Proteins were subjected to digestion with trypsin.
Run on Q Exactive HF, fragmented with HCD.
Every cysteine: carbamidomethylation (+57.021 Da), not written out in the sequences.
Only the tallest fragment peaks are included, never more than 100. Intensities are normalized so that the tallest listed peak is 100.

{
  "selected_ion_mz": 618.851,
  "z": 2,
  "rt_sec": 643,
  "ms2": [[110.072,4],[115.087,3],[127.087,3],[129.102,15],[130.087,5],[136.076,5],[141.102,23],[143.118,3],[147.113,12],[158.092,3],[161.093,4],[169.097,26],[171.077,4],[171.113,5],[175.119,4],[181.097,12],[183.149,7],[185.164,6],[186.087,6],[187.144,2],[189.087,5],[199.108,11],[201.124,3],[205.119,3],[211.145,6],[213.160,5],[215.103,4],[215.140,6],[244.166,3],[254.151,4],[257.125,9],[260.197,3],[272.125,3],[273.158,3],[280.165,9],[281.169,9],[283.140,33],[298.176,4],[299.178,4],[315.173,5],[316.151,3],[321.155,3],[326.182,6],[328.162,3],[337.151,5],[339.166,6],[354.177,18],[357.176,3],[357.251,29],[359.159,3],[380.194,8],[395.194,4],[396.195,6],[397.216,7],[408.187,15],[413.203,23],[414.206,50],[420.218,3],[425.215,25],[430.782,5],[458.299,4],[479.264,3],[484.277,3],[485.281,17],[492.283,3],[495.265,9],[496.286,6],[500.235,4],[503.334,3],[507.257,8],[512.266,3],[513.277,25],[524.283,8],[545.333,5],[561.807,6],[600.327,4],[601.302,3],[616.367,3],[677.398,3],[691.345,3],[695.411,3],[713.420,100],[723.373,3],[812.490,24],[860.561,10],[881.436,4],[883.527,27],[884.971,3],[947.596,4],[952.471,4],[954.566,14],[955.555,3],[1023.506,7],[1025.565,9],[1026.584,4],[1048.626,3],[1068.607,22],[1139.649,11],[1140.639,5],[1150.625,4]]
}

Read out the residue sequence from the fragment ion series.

With a charge of 2+, the precursor at m/z 618.851 amounts to 1235.687 Da as a neutral molecule.

y series, C-terminal residue first, counted from water plus a proton (19.018):
y1 147.113: +128.095 = K
y2 260.197: +113.084 = L/I
y3 357.251: +97.054 = P
y4 458.299: +101.048 = T
y5 545.333: +87.034 = S
y6 616.367: +71.034 = A
y7 713.420: +97.053 = P
y8 812.490: +99.070 = V
y9 883.527: +71.037 = A
y10 954.566: +71.039 = A
y11 1068.607: +114.041 = N
y12 1139.649: +71.042 = A
From the final y ion to the whole peptide (MH+): 97.05 = P

b-ion ladder, read starting at the N-terminus, from a single proton (1.007):
b2 169.097: +168.090 = a gap (could be A + P, in either order)
b3 283.140: +114.043 = N
b4 354.177: +71.037 = A
b5 425.215: +71.038 = A
b6 524.283: +99.068 = V

The matching peptide is PANAAVPASTPLK; 1235.687 Da is its calculated mass. Telling L from I takes more than these masses.

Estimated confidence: 99%
Peaks accounted for: 147.113 -> y1, 260.197 -> y2, 357.251 -> y3, 458.299 -> y4, 545.333 -> y5, 616.367 -> y6, 713.420 -> y7, 812.490 -> y8, 883.527 -> y9, 954.566 -> y10, 1068.607 -> y11, 1139.649 -> y12, 169.097 -> b2, 283.140 -> b3, 354.177 -> b4, 425.215 -> b5, 524.283 -> b6, 129.102 -> y1-H2O, 130.087 -> y1-NH3, 695.411 -> y7-H2O, 561.807 -> y12-NH3 2+, 337.151 -> b4-NH3, 408.187 -> b5-NH3, 507.257 -> b6-NH3, 141.102 -> a2, 326.182 -> a4, 496.286 -> a6, 143.118 -> internal-AV-CO, 158.092 -> internal-AN-CO, 161.093 -> internal-ST-CO, 171.077 -> internal-ST-H2O, 171.113 -> internal-AV, 181.097 -> internal-TP-H2O, 183.149 -> internal-PL-CO, 186.087 -> internal-AN, 189.087 -> internal-ST, 199.108 -> internal-TP, 211.145 -> internal-PL, 257.125 -> internal-ANA, 328.162 -> internal-ANAA, 357.176 -> internal-PAST